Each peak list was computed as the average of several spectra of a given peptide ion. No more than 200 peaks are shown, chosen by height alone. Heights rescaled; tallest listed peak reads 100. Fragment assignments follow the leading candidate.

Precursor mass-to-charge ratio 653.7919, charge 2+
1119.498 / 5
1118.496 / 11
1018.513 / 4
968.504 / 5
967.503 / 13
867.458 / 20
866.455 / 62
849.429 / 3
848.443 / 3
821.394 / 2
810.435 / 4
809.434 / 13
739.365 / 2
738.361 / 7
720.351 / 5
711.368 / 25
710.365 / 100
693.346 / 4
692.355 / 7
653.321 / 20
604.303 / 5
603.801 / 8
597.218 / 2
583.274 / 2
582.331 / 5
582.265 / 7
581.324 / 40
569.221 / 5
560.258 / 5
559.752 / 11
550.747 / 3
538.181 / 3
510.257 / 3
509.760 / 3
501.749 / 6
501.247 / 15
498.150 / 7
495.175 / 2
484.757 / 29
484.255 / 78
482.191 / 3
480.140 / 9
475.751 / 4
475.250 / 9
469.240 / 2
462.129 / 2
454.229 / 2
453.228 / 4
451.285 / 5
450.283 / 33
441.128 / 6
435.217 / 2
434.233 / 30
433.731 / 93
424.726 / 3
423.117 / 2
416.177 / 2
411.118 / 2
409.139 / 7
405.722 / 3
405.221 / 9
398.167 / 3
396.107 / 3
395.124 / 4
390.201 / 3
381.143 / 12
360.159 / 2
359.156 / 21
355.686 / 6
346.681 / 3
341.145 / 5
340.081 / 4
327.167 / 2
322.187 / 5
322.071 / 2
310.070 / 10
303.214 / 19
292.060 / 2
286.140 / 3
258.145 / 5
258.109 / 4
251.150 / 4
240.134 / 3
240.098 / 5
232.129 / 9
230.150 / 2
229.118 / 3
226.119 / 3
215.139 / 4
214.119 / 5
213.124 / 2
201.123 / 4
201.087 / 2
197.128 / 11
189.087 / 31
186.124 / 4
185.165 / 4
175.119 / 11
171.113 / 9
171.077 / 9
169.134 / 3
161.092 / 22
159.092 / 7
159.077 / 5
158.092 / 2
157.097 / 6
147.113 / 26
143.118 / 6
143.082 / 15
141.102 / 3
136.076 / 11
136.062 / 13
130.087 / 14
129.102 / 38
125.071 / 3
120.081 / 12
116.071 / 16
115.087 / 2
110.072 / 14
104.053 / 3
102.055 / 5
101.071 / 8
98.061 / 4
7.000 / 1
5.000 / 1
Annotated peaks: 147.113 is y1 +K, 303.214 is y2 +R, 450.283 is y3 +F, 581.324 is y4 +M, 710.365 is y5 +E, 355.686 is y5^2, 809.434 is y6 +V, 405.221 is y6^2, 866.455 is y7 +G, 433.731 is y7^2, 967.503 is y8 +T, 484.255 is y8^2, 1118.496 is y9 +C(+47.98), 559.752 is y9^2, 189.087 is b2 +ST, 340.081 is b3 +C(+47.98), 441.128 is b4 +T, 498.150 is b5 +G, 597.218 is b6 +V, 129.102 is y1-H2O, 130.087 is y1-NH3, 692.355 is y5-H2O, 346.681 is y5-H2O^2, 848.443 is y7-H2O, 849.429 is y7-NH3, 424.726 is y7-H2O^2, 475.250 is y8-H2O^2, 550.747 is y9-H2O^2, 171.077 is b2-H2O, 322.071 is b3-H2O, 423.117 is b4-H2O, 480.140 is b5-H2O, 161.092 is a2, 569.221 is a6, 157.097 is internal GV, 159.077 is internal TG, 201.123 is internal VE-CO, 229.118 is internal VE, 240.134 is internal TGV-H2O, 258.145 is internal TGV, 286.140 is internal GVE, 292.060 is internal C(+47.98)TG-H2O, 310.070 is internal C(+47.98)TG, 360.159 is internal VEM, 409.139 is internal C(+47.98)TGV, 411.118 is internal TC(+47.98)TG, 435.217 is internal MFR, 102.055 is imm E, 104.053 is imm M, 120.081 is imm F, 405.722 is y6^2 M+1, 434.233 is y7^2 M+1, 451.285 is y3 M+1, 475.751 is y8-H2O^2 M+1, 484.757 is y8^2 M+1, 560.258 is y9^2 M+1, 582.331 is y4 M+1, 693.346 is y5-H2O M+1, 711.368 is y5 M+1, 810.435 is y6 M+1, 867.458 is y7 M+1, 968.504 is y8 M+1, 1119.498 is y9 M+1
Rank 1: STC(+47.98)TGVEMFRK
Estimated probability: 0.99
Mods: trioxidation on C3
Theoretical neutral mass: 1305.5693 Da
Matched intensity: 72%
Cleavages seen: 9 of 10
Residues whose order the peaks leave open: S1-T2

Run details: Sample source (organism): Escherichia coli. Fragmentation type: HCD.